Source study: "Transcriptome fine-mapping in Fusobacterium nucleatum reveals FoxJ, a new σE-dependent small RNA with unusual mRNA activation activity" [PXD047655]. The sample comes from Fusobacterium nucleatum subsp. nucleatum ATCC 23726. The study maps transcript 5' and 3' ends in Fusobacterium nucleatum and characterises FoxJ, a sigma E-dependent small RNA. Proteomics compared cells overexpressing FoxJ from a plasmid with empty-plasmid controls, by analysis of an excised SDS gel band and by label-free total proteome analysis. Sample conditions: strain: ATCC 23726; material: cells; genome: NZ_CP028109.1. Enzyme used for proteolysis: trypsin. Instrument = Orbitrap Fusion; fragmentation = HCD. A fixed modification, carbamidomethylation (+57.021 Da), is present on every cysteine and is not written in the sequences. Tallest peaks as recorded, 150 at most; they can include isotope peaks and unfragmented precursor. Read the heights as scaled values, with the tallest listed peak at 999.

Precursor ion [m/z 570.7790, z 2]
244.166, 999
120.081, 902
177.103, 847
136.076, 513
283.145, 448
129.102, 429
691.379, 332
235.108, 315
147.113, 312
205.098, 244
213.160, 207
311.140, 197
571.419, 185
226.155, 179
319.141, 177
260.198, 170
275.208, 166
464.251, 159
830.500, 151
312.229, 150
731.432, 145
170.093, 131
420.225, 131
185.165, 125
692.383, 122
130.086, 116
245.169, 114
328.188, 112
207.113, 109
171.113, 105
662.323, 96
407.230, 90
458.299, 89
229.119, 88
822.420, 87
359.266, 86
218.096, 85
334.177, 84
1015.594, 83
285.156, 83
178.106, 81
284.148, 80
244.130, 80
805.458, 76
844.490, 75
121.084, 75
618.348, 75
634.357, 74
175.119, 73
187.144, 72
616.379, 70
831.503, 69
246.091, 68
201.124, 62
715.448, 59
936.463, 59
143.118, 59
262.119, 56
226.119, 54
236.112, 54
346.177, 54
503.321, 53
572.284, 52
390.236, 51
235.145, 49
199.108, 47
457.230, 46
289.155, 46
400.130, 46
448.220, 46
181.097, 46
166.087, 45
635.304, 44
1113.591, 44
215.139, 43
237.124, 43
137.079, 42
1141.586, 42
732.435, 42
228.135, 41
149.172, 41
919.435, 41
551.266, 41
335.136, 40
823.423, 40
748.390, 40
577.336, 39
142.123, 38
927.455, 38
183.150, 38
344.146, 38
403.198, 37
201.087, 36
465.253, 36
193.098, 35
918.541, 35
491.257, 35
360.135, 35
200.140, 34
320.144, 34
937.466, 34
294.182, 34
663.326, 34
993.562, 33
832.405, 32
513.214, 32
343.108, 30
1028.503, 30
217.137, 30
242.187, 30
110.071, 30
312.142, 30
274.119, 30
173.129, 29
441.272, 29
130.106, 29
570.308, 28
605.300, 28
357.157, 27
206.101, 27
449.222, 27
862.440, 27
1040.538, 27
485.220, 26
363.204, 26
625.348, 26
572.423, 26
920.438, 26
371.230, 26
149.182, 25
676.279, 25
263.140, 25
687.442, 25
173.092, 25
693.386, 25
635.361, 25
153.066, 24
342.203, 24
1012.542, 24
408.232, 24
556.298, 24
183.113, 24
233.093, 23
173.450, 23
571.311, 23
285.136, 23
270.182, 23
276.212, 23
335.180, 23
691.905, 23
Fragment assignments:
- 147.113: y1 +K
- 244.166: y2 +P
- 407.230: y3 +Y
- 464.251: y4 +G
- 577.336: y5 +I
- 634.357: y6 +G
- 691.379: y7 +G
- 822.420: y8 +M
- 936.463: y9 +N
- 205.098: b2 +GF
- 319.141: b3 +N
- 129.102: y1-H2O
- 130.086: y1-NH3
- 226.155: y2-H2O
- 403.198: y8-NH3++
- 919.435: y9-NH3
- 177.103: a2
- 143.118: internal GI-CO
- 171.113: internal GI
- 218.096: internal NM-CO
- 228.135: internal GGI
- 246.091: internal NM
- 262.119: internal FN
- 285.156: internal GGIG
- 334.177: internal IGY
- 360.135: internal NMGG
- 120.081: imm F
- 136.076: imm Y
- 121.084: imm F iso1
- 130.106: y1-H2O iso1
- 137.079: imm Y iso1
- 178.106: a2 iso1
- 206.101: b2 iso1
- 245.169: y2 iso1
- 320.144: b3 iso1
- 335.180: internal IGY iso1
- 408.232: y3 iso1
- 465.253: y4 iso1
- 635.361: y6 iso1
- 692.383: y7 iso1
- 693.386: y7 iso2
- 823.423: y8 iso1
- 920.438: y9-NH3 iso1
- 937.466: y9 iso1
Peptide candidates: {"GFNMGGIGYPK": 0.99}
Modifications: none | Calculated monoisotopic mass: 1139.5434 Da | Error: +0.1 ppm | Explained intensity: 52% | Backbone bonds with an ion: 9 of 10 | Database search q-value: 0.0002 | Protein: DUF1963 domain-containing protein (HMPREF0397_0534, D5RBE9) | Residues: 217-227 | Protein's organism: Fusobacterium nucleatum
Further peaks fit a co-eluting peptide: FYVLDLDKK, charge 2, m/z 570.82; its peaks: y2 275.208, b2 311.140, y3 390.236, y4 503.321, y5 618.348, y6 731.432, y7 830.500, y8 993.562